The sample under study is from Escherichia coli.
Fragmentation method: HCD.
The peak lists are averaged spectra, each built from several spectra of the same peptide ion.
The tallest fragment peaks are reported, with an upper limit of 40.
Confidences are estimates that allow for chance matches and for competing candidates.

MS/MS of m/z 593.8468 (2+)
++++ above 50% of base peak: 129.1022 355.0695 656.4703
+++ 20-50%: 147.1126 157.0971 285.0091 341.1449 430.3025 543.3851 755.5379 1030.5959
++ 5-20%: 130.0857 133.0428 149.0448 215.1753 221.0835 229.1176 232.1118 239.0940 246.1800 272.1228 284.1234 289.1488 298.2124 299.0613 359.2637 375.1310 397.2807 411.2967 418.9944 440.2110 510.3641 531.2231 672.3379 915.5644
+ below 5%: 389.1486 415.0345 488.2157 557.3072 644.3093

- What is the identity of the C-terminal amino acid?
  K, that is, lysine.

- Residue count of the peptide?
  Number of residues: 10.

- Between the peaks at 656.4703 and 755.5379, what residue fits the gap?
  The distance between the peaks is 99.0676, which fits the residue mass of valine (V), 99.0684.

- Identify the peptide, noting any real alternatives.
  (+43.01)-LDC(+57.02)VILALVK, probability 99%

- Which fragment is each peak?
  129.10  a1
656.47  y6
157.10  b1
1030.60  y9
755.54  y7
543.39  y5
430.30  y4
147.11  y1
915.56  y8
298.21  internal-ILA
359.26  y3
397.28  internal-VILA
246.18  y2
133.04  C(cam) immonium
272.12  b2
130.09  y1-NH3
411.30  internal-ILAL
375.13  internal-DC(+57.02)V
531.22  b4
644.31  b5
488.22  internal-DC(+57.02)VI

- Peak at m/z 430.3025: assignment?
  m/z 430.3025, ion y4, the last 4 residues (ALVK), charge 1+.

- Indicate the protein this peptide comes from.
  DNA-binding transcriptional dual regulator OxyR (oxyR, P0ACQ4), residues 141 to 150.